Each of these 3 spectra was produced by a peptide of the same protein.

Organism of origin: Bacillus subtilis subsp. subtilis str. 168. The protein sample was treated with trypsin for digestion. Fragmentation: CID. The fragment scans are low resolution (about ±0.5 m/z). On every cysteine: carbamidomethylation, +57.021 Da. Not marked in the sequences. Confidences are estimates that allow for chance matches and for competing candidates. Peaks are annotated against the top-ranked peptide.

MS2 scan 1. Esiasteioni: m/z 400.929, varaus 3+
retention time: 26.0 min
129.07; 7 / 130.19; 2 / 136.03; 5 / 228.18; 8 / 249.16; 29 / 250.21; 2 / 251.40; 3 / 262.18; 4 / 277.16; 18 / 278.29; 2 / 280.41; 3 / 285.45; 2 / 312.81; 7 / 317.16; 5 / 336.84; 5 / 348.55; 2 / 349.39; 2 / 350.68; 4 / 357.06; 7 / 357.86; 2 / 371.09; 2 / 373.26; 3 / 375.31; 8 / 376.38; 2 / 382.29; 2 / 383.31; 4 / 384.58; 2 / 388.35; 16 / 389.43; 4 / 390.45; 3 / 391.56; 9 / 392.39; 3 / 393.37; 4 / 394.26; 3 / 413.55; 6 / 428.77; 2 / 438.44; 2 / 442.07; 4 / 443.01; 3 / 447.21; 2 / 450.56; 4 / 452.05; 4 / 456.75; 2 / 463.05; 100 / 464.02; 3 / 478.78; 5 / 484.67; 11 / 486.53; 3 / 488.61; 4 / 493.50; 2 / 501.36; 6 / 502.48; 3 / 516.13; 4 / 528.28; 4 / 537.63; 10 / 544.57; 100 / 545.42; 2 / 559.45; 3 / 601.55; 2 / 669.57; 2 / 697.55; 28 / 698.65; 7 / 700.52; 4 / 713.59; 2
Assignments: 136.03 [Y immonium], 228.18 [y2-H2O], 249.16 [a2], 277.16 [b2], 349.39 [y7(2+)], 388.35 [y4], 389.43 [y4+i], 463.05 [y9(2+)], 501.36 [y5], 502.48 [y5+i], 544.57 [y10(2+)], 697.55 [y7], 698.65 [y7+i], 700.52 [b6]
Call: IYVKPVLAAVK
Reliability: confident, 99%

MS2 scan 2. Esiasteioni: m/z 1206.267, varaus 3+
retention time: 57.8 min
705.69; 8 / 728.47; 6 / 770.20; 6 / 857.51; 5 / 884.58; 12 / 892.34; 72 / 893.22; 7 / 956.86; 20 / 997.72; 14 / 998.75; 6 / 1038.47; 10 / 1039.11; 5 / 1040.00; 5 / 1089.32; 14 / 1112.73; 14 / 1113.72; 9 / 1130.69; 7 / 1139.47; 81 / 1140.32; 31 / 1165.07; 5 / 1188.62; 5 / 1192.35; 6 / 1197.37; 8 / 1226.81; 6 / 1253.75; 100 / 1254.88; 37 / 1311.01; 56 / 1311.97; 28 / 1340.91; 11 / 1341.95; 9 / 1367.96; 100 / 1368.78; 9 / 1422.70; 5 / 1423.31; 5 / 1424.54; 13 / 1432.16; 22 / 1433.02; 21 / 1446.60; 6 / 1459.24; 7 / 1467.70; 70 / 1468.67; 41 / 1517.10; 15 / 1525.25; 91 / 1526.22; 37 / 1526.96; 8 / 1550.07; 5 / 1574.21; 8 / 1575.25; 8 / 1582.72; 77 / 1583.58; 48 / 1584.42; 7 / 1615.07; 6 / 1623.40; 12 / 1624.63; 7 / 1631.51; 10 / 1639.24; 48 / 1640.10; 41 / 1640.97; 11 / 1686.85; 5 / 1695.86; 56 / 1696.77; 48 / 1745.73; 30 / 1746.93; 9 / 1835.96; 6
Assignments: 705.69 [y12(2+)], 728.47 [y6], 770.20 [y13(2+)], 857.51 [y7], 884.58 [b8], 892.34 [y15(2+)], 956.86 [y16(2+)], 997.72 [b9], 998.75 [b9+i], 1038.47 [y17(2+)], 1112.73 [b10], 1113.72 [b10+i], 1139.47 [y19(2+)], 1253.75 [y11], 1254.88 [y11+i], 1311.01 [y22(2+)], 1340.91 [b12], 1341.95 [b12+i], 1422.70 [y24-H2O(2+)], 1432.16 [y24(2+)], 1467.70 [y25(2+)], 1582.72 [y27(2+)], 1639.24 [y28(2+)]
Call: KVLLDDAELDLDTTYEPFERPLGEELLEPTR
Reliability: confident, 99%

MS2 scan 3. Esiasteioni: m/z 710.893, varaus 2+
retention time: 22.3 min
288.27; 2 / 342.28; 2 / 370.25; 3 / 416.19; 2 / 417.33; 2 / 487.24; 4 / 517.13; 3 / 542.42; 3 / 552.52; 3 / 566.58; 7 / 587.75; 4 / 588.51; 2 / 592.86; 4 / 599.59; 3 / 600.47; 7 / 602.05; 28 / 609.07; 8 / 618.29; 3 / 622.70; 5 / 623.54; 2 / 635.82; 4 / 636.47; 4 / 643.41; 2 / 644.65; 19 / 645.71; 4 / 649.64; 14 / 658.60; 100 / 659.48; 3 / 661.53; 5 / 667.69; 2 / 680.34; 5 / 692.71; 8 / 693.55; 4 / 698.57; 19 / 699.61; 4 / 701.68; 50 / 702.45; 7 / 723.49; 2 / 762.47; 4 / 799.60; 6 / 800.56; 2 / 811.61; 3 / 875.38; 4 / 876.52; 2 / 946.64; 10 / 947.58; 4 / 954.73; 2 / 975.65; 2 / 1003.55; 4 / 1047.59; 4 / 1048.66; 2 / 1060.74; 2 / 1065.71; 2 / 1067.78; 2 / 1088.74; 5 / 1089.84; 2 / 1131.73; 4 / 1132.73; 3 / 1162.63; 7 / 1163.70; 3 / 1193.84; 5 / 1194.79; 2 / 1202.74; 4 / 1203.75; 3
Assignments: 542.42 [b5], 599.59 [b6], 602.05 [b13(2+)], 649.64 [b14-H2O(2+)], 658.60 [b14(2+)], 698.57 [b7], 699.61 [b7+i], 701.68 [p-H2O(2+)], 723.49 [y8], 799.60 [b8], 800.56 [b8+i], 946.64 [b9], 947.58 [b9+i], 1003.55 [b10], 1047.59 [y12-H2O], 1048.66 [y12-H2O+i], 1060.74 [b11], 1131.73 [b12], 1132.73 [b12+i], 1193.84 [y13], 1194.79 [y13+i], 1202.74 [b13], 1203.75 [b13+i]
Call: VKKGEGVTFGGAALS
Reliability: confident, 99%

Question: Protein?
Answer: Phosphoribosylformylglycinamidine cyclo-ligase (purM, P12043).

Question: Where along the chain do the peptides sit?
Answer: KVLLDDAELDLDTTYEPFERPLGEELLEPTR (196-226), IYVKPVLAAVK (227-237), VKKGEGVTFGGAALS (332-346).

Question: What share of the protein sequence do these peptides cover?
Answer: Sequence coverage: 57/346 residues, 16%.